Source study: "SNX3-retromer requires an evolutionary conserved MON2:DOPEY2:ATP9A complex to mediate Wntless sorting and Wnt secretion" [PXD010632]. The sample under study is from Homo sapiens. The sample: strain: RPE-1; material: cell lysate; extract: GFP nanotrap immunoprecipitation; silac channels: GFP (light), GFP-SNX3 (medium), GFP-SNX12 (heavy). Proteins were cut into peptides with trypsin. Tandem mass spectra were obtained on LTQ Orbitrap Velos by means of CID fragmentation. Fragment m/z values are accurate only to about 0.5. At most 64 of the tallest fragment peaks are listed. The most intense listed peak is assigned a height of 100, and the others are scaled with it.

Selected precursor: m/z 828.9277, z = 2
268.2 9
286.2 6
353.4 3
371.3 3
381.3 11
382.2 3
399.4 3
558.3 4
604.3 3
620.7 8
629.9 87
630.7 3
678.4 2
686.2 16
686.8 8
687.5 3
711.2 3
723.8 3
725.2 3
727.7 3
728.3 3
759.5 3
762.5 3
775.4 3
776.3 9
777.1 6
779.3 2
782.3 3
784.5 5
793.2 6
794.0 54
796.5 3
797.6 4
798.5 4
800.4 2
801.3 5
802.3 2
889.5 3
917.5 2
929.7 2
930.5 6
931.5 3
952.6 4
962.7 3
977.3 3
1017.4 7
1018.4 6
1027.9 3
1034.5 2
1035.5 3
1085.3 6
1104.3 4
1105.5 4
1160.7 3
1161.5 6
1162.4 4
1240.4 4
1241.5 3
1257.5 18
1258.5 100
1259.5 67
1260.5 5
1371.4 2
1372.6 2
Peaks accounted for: y4 558.3, y6 +NE 801.3, y7 +E 930.5, y8 +S 1017.4, y10 +GS 1161.5, y11 +P 1258.5, y11++ 629.9, y12++ +L 686.2, b3 +ALT 286.2, y11-H2O 1240.4, b3-H2O 268.2, b4-H2O 381.3, y6 iso1 802.3, y7 iso1 931.5, y8 iso1 1018.4, y10 iso1 1162.4, y11 iso1 1259.5
Rank 1: ALTLPGSSENEYIMK[Label:2H(4)]
How sure: 99%
Formula: C72H113[2H]4N17O25S; Mass error: +1.8 ppm; Backbone bonds with an ion: 7 of 14; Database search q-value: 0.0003; Organism: Homo sapiens; Neutral mass: 1655.841 Da